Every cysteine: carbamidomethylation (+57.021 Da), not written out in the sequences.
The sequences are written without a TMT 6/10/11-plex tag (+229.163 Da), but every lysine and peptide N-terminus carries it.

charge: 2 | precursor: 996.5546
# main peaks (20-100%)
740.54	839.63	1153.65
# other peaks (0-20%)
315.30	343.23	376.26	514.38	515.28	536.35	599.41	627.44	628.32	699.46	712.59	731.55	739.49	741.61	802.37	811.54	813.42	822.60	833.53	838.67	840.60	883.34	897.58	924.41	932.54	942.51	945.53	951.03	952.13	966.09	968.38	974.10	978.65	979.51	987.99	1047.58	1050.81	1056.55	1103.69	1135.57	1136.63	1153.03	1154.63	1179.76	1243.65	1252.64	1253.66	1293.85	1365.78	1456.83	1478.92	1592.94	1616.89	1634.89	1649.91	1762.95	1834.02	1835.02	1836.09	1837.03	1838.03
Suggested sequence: IGNLLVPNENYCK
Assignment confidence: 99%
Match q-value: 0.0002 | Source protein: Deoxyhypusine synthase (DHPS, P49366) | Measured neutral mass: 1991.095 Da | Order taken from the database: P7-N8
Annotation: a1 315.30; b3 514.38; b3 isotope 515.28; y2 536.35; a4 599.41; b4 627.44; b4 isotope 628.32; y3 699.46; a5 712.59; b5 740.54; b5 isotope 741.61; a6 811.54; y4 813.42; b6-NH3 822.60; b6 839.63; b6 isotope 840.60; y5 942.51; y7-H2O 1135.57; y7-NH3 1136.63; y7 1153.65; y7 isotope 1154.63; b9 1179.76; y8 1252.64; y8 isotope 1253.66; y9 1365.78; b11 1456.83; y10 1478.92; y11 1592.94; b12 1616.89; y12 1649.91

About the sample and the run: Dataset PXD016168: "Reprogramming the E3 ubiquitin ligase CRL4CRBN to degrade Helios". Sample from Homo sapiens. Experimental condition: run type: fraction series; strain: Jurkat; material: cells; health: T-cell acute lymphoblastic leukemia cell line; time: 4 hours; tmt channels: vehicle (DMSO) x3, ALV1 1 µM, ALV2 1 µM; fraction: 24. Cleavage enzyme: trypsin. The fragmentation method was CID, and the measurements were made on Orbitrap Fusion Lumos. Fragments were measured at unit resolution, so match them within 0.5 m/z.